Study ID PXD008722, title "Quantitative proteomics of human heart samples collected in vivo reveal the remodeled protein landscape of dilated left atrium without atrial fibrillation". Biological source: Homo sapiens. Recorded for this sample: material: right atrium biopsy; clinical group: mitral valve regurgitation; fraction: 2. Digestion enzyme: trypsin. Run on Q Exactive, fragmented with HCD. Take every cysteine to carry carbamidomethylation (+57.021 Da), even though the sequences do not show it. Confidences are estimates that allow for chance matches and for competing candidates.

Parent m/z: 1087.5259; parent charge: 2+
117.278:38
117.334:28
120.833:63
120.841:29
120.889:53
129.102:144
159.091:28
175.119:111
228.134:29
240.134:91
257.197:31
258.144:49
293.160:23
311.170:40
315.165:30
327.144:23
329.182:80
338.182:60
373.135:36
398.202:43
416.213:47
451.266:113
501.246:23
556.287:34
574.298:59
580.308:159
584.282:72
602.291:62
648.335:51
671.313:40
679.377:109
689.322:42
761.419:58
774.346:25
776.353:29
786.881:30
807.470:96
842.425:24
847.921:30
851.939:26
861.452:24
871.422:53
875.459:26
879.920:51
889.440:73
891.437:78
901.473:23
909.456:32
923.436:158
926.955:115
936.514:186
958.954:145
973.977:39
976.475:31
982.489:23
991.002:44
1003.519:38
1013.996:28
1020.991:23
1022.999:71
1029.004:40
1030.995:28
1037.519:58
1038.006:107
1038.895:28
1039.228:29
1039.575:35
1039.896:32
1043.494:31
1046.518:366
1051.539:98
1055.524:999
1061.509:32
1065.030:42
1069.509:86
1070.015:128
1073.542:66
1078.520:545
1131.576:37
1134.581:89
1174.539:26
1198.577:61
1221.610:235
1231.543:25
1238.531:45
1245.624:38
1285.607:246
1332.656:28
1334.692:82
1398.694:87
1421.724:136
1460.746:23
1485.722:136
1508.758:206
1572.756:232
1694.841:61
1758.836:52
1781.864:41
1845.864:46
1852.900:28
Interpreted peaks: 1055.524 precursor-CH4SO++, 1078.520 precursor-H2O++, 1285.607 y10, 1221.610 y10-CH4SO, 1572.756 y13, 1508.758 y13-CH4SO, 936.514 y7, 580.308 y4, 923.436 y15++, 958.954 y16++, 1421.724 y12-CH4SO, 1485.722 y12, 926.955 y16-CH4SO++, 451.266 y3, 175.119 y1, 679.377 y5, 1051.539 y8, 807.470 y6, 240.134 b2-H2O, 1134.581 y9-CH4SO, 1398.694 y11, 1334.692 y11-CH4SO, 329.182 b3, 891.437 y15-CH4SO++, 889.440 b8, 584.282 b5-H2O, 1022.999 y17++, 602.291 b5, 1198.577 y9, 1694.841 y14-CH4SO, 338.182 y2, 574.298 a5, 871.422 b8-H2O, 1758.836 y14, 879.920 y14++, 258.144 b2, 416.213 b4, 1845.864 y15, 1238.531 b11, 991.002 y17-CH4SO++, 398.202 b4-H2O, 689.322 b6, 1781.864 y15-CH4SO, 671.313 b6-H2O, 311.170 b3-H2O, 976.475 b9, 786.881 y13++, 847.921 y14-CH4SO++, 776.353 b7, 1013.996 y17-H2O++, 159.091 imm. W, 1852.900 y16-CH4SO, 1174.539 b11-CH4SO
Top hit: EKASWSSLSM(ox)DEKVELYR
Reliability: 99%
PTMs: oxidation on M10; Calculated monoisotopic mass: 2173.0361 Da; Mass error: +0.5 ppm; Matched intensity: 72%; Backbone bonds with an ion: 17 of 17; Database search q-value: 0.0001; Species: Homo sapiens; Precursor neutral mass: 2173.037 Da